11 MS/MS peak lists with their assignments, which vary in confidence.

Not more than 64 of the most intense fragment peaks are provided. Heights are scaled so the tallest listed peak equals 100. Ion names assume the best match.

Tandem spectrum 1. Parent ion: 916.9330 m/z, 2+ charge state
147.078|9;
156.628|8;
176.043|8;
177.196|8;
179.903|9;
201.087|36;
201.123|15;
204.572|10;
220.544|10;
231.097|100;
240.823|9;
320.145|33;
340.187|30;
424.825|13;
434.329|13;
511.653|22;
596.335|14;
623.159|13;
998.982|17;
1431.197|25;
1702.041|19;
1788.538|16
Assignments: no ion series assigned
Putative peptide: none found

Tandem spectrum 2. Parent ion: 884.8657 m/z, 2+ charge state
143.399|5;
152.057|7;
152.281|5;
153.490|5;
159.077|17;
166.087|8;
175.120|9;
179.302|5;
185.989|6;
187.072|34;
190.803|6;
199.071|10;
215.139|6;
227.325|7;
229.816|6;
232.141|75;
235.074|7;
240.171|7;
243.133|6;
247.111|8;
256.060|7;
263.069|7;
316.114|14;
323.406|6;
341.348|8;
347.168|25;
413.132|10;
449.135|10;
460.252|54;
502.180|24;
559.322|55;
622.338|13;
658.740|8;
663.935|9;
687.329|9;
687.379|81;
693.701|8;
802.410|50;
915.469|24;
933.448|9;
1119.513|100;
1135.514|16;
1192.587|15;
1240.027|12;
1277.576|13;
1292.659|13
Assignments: no ion series assigned
Putative peptide: no reliable match

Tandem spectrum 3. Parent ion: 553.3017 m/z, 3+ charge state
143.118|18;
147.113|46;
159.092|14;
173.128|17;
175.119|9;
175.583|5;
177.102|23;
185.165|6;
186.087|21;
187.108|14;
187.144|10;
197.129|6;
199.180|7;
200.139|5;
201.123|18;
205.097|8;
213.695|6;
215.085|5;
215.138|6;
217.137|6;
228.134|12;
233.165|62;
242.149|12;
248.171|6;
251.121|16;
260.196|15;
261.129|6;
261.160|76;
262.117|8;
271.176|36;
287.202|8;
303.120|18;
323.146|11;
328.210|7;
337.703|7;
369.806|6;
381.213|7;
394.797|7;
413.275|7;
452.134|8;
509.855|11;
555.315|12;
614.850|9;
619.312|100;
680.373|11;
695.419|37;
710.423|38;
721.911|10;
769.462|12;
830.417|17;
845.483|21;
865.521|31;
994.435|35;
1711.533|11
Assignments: no ion series assigned
Putative peptide: no confident match

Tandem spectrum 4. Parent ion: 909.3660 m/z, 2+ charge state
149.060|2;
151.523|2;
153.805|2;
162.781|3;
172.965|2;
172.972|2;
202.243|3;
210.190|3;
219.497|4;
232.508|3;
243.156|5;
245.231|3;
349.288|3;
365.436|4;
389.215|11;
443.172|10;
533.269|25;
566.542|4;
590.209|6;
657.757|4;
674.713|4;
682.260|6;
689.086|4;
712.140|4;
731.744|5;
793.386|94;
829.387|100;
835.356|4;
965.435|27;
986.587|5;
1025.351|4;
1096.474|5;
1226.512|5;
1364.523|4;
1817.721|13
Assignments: 389.215 = y4; 443.172 = b6-H2O; 533.269 = y6; 590.209 = b7-H2O; 793.386 = y8; 965.435 = y10; 1025.351 = b11; 1096.474 = y11; 1817.721 = parent
Putative peptide: MGGGGTM[Oxidation]NMGDPYGSGGQK, moderate, 65% / MGGGGTMNM[Oxidation]GDPYGSGGQK, very low, 20% / M[Oxidation]GGGGTMNMGDPYGSGGQK, very low, 5%
These differ only in where the modification sits.

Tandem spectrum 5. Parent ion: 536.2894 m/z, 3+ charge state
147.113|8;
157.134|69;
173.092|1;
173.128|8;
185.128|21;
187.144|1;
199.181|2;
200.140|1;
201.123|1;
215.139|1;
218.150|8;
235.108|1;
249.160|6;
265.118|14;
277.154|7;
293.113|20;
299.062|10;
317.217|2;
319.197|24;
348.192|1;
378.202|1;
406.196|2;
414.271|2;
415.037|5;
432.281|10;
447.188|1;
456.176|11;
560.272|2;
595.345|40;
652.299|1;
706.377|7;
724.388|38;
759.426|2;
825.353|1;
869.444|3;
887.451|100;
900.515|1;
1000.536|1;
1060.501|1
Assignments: no ion series assigned
Putative peptide: none found

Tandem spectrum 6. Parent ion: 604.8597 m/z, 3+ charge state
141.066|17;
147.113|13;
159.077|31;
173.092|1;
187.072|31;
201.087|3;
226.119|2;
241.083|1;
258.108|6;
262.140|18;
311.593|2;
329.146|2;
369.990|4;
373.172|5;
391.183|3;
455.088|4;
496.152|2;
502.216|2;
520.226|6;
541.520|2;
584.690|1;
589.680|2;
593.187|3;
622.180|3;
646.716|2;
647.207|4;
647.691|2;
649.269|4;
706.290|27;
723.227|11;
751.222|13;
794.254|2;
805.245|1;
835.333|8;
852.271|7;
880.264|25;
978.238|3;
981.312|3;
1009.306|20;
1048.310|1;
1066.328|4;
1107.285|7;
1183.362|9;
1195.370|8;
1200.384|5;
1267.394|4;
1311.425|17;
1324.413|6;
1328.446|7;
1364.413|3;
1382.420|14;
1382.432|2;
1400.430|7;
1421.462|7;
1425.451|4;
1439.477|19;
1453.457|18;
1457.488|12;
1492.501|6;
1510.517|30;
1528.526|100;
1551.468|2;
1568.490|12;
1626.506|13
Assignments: no ion series assigned
Putative peptide: not identified

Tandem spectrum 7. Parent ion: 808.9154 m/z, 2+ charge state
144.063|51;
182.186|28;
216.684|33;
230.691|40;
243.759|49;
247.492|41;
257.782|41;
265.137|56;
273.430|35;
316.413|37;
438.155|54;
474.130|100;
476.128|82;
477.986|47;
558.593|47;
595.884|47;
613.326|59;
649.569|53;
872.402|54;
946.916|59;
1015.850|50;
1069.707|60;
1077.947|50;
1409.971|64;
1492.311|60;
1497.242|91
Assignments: no ion series assigned
Putative peptide: no peptide assigned

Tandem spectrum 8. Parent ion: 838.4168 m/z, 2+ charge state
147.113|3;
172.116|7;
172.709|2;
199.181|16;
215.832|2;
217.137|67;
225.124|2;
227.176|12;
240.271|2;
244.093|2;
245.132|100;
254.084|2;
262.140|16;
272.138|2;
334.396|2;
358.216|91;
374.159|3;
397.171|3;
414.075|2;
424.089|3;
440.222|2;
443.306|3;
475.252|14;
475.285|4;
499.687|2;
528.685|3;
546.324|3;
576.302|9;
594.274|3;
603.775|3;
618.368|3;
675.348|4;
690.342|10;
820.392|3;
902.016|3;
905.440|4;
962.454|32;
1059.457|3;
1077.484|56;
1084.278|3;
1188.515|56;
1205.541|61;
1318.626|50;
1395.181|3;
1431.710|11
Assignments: no ion series assigned
Putative peptide: unidentified

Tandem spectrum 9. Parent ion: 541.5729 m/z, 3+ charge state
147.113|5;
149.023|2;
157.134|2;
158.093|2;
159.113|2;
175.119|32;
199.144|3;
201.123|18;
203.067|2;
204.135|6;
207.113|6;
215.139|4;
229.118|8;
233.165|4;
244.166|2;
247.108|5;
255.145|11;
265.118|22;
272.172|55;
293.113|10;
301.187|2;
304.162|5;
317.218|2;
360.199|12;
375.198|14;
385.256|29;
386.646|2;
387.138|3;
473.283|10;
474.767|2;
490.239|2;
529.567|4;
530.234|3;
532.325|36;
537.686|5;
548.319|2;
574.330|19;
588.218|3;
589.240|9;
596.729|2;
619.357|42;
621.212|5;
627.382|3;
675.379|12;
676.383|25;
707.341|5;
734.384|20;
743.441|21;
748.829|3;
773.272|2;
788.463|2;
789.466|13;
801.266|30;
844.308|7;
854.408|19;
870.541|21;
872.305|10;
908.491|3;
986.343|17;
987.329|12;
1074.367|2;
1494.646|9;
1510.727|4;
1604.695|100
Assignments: no ion series assigned
Putative peptide: no reliable match

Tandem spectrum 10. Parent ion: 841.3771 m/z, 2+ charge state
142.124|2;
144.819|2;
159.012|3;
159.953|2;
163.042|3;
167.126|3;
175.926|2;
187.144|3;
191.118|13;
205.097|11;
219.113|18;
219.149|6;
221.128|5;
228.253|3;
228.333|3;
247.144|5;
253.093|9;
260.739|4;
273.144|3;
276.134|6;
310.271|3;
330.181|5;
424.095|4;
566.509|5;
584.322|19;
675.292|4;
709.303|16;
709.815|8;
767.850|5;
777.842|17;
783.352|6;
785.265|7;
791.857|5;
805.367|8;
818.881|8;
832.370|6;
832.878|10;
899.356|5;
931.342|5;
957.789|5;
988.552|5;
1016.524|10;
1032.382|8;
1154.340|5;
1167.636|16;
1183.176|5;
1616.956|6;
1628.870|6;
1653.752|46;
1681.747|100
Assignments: no ion series assigned
Putative peptide: no reliable match

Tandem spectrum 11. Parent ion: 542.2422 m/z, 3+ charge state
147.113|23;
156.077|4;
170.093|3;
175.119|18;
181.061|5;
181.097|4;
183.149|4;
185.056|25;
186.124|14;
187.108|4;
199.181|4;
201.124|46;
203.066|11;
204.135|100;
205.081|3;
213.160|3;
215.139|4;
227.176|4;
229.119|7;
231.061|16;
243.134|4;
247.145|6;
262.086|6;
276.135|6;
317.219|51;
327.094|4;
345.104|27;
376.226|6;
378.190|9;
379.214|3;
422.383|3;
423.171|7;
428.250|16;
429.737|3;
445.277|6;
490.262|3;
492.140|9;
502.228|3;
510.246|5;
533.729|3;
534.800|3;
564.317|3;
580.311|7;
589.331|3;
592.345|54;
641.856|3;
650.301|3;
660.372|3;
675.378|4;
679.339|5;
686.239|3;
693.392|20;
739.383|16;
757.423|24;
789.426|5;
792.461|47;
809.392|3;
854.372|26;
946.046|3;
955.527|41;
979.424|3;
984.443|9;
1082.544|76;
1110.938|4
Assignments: no ion series assigned
Putative peptide: no peptide assigned

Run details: Organism of origin: Mus musculus. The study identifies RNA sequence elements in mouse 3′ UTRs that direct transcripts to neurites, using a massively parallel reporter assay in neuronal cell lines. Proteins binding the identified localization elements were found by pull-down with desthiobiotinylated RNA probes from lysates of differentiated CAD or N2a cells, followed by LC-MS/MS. Proteolytic enzyme: trypsin. Data were collected on Q Exactive HF. The peak lists were processed by MaxQuant, which moves fragments of known charge to their 1+ m/z.